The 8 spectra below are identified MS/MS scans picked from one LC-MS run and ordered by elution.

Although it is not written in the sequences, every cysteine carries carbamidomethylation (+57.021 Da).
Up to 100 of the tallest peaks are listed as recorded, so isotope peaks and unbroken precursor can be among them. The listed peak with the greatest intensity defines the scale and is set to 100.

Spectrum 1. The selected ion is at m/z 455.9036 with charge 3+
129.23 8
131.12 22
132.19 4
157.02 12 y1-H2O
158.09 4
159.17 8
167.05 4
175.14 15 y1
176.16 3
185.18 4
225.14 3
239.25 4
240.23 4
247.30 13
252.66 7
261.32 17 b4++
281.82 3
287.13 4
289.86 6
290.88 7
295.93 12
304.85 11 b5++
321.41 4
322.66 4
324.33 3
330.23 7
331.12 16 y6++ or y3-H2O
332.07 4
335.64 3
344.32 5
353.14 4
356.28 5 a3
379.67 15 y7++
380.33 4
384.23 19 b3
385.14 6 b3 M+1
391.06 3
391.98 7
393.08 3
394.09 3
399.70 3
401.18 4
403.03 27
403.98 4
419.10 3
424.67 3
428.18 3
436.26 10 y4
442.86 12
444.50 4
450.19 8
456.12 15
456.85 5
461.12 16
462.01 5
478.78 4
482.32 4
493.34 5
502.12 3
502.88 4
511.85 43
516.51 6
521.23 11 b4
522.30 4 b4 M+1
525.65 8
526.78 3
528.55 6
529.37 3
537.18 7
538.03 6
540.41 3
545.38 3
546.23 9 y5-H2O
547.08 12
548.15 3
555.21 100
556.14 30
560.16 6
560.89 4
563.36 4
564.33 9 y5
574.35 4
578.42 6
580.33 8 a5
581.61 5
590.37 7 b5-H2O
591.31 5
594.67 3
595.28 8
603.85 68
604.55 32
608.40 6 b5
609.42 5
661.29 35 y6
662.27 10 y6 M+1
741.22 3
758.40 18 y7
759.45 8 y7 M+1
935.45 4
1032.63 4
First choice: RLNHSPPQSSSR (near certain, 99%)

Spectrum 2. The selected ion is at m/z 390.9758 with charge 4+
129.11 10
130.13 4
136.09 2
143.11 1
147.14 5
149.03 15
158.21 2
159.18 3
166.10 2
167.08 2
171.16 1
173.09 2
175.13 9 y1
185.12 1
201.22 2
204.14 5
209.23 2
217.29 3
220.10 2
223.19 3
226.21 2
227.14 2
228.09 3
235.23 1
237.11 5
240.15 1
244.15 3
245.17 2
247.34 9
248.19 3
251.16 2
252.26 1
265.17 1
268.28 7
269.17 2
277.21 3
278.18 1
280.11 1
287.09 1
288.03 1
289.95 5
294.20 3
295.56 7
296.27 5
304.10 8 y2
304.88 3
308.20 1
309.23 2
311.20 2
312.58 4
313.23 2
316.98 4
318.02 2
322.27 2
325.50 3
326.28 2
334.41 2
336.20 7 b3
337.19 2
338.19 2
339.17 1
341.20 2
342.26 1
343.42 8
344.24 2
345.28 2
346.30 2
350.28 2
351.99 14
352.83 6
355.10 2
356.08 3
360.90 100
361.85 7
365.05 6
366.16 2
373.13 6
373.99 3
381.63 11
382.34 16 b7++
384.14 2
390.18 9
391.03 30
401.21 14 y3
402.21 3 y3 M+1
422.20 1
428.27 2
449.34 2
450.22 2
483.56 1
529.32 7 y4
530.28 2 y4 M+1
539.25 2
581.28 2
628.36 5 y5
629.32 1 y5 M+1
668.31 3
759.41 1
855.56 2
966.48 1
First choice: VVHIEQGGLVKPER (near certain, 99%)

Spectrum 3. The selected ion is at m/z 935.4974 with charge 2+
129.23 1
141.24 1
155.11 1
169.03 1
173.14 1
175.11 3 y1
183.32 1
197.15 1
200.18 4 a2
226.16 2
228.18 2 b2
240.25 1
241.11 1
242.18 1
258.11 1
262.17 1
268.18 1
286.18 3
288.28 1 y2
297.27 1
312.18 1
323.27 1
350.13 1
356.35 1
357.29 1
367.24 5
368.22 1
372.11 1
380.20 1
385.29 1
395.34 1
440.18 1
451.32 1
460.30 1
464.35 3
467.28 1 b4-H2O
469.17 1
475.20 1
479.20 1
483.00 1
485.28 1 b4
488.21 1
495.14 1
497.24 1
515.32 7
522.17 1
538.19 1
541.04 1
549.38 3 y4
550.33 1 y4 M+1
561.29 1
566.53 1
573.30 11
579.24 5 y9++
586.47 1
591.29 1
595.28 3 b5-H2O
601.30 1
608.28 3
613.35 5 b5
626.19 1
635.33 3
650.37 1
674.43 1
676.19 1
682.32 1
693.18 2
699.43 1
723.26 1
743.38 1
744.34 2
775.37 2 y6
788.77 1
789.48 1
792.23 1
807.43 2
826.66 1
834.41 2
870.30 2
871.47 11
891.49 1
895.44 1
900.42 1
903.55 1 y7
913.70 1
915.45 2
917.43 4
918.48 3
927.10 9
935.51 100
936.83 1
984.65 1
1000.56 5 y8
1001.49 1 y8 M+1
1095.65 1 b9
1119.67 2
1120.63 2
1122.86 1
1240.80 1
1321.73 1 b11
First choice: NLQEQTRPKPEFNIR (near certain, 99%)

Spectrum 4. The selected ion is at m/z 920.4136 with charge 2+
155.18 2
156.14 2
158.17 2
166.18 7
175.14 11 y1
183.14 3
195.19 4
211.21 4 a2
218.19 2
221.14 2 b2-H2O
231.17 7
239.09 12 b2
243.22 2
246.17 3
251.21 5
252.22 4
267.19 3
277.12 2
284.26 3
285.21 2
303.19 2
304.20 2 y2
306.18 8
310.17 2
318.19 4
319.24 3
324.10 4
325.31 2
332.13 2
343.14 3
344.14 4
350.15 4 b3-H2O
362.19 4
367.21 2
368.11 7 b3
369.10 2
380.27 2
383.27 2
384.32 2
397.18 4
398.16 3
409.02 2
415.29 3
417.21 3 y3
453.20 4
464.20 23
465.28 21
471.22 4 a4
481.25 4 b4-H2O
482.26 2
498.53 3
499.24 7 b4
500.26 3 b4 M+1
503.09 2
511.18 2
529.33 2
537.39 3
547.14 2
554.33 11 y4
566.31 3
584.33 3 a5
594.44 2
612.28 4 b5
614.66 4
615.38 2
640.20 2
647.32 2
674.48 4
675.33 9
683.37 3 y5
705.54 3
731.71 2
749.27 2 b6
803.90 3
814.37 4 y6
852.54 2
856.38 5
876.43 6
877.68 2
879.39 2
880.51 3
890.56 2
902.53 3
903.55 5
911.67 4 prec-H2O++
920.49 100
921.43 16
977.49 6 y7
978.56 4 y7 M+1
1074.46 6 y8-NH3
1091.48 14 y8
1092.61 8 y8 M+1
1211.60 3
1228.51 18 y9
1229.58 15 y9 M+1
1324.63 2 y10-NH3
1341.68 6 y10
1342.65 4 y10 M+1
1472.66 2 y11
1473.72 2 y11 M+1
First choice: HTEMIHNYMEHLER (near certain, 99%)

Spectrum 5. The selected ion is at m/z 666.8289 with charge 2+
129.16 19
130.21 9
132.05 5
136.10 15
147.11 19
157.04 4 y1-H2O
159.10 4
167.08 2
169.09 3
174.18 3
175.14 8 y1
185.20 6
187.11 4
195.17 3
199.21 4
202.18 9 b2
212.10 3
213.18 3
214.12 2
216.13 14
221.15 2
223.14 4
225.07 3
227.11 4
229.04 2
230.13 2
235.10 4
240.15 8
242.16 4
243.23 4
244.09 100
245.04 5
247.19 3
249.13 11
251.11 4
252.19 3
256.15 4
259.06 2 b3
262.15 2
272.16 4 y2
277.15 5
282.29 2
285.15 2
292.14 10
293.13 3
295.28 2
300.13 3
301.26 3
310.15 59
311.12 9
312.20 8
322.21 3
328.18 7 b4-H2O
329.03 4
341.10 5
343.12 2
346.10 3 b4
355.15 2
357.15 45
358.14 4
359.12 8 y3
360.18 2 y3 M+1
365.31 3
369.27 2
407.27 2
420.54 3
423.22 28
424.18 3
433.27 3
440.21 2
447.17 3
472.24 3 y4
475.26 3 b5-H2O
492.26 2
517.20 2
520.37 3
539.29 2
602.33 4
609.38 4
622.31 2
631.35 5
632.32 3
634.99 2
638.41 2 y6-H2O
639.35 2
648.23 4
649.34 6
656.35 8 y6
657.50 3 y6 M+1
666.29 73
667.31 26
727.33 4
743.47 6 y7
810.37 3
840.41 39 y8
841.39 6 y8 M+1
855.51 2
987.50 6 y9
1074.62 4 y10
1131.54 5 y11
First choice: NSGSFPSPSISPR (near certain, 99%)

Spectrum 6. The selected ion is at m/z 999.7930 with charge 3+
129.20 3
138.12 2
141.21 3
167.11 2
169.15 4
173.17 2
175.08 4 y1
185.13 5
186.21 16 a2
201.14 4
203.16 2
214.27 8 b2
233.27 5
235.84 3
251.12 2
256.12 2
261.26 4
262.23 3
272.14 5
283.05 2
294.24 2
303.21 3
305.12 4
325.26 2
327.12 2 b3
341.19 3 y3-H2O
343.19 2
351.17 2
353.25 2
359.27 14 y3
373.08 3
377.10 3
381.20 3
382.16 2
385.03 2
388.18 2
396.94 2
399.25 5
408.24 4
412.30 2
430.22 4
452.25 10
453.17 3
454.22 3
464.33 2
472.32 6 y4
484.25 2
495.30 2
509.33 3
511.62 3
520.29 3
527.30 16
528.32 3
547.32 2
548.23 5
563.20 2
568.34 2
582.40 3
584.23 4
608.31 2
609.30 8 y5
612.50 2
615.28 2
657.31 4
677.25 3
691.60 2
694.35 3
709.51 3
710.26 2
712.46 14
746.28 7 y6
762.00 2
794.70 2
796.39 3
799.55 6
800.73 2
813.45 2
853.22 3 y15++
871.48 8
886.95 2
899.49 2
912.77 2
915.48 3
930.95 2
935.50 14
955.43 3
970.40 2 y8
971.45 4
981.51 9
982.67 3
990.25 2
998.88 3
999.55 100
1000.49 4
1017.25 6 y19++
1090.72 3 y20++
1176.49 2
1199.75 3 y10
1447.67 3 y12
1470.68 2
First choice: NVLDSSSDFPSSGEGATFTQSHHHLPSR (near certain, 99%)

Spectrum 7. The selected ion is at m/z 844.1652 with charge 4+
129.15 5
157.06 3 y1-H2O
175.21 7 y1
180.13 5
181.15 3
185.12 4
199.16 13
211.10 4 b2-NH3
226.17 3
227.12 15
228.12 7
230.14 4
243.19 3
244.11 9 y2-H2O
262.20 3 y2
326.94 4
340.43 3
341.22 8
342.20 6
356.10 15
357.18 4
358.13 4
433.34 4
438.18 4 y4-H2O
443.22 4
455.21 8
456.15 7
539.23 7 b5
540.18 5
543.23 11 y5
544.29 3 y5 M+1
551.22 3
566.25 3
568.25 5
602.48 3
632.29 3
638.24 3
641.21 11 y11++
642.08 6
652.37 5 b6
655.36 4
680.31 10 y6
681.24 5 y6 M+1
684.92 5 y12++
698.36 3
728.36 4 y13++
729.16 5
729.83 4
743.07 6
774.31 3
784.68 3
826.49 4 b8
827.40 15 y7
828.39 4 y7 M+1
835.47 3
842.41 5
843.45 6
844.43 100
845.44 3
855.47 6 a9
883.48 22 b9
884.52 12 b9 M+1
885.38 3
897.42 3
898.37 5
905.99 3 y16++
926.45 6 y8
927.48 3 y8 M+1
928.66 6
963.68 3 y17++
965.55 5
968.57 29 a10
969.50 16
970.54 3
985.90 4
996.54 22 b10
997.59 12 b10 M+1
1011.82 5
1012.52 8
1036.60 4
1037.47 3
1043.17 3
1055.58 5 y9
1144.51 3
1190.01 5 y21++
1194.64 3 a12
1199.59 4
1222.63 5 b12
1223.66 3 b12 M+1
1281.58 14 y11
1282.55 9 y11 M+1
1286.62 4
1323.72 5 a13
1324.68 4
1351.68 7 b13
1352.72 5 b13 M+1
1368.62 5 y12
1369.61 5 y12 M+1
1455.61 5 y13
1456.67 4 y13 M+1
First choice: ARPTILSSGLPEEPDQNLSSPEEVFHSGHSR (near certain, 99%)

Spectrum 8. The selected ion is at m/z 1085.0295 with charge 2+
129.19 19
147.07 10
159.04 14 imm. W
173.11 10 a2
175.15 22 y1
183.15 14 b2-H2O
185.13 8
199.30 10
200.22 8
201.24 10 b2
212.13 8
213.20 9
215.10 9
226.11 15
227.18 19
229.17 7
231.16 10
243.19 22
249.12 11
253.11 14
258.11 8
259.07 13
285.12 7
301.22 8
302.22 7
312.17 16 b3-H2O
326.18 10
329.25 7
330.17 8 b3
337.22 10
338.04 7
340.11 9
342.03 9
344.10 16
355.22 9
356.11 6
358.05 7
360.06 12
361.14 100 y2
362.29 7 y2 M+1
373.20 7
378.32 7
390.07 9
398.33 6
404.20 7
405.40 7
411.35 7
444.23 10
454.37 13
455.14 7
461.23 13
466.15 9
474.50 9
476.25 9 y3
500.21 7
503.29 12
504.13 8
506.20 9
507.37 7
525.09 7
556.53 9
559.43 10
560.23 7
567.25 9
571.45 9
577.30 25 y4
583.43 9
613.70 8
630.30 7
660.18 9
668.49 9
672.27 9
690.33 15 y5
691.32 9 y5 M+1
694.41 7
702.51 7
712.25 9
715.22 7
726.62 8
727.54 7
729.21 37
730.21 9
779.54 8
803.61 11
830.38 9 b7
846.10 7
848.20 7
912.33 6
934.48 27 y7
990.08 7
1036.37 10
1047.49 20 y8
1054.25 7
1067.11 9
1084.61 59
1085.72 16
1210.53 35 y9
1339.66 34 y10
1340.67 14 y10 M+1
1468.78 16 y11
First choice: VTEENKEEYIMLLTDWR (near certain, 99%)

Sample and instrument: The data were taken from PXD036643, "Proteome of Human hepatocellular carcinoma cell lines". Source species: Homo sapiens. Proteomic profiling of nine commonly used hepatocellular carcinoma cell lines, with each cell line's digest fractionated by high-pH reversed-phase chromatography into six fractions and analysed by data-dependent LC-MS/MS. The aim is a proteome overview of the cell lines and a spectral library for DIA quantification. The runs here are the six fractions of one replicate of the HCCLM3 cell line. Cells lysed in T-PER with sonication, FASP trypsin digestion, high-pH reversed-phase tip fractionation into six fractions; nanoLC C18 80-min gradient on Orbitrap Fusion Lumos, DDA with HCD and ion-trap MS2. Recorded for this sample: run type: fraction series; strain: HCCLM3; material: cultured cells; health: hepatocellular carcinoma; medium: DMEM with 10% fetal bovine serum; extract: whole-cell lysate tryptic peptides, high-pH reversed-phase fractionated; fraction: 4. Cleaved with trypsin. Peptide fragmentation: HCD. Expect fragment mass errors of up to 0.5 m/z.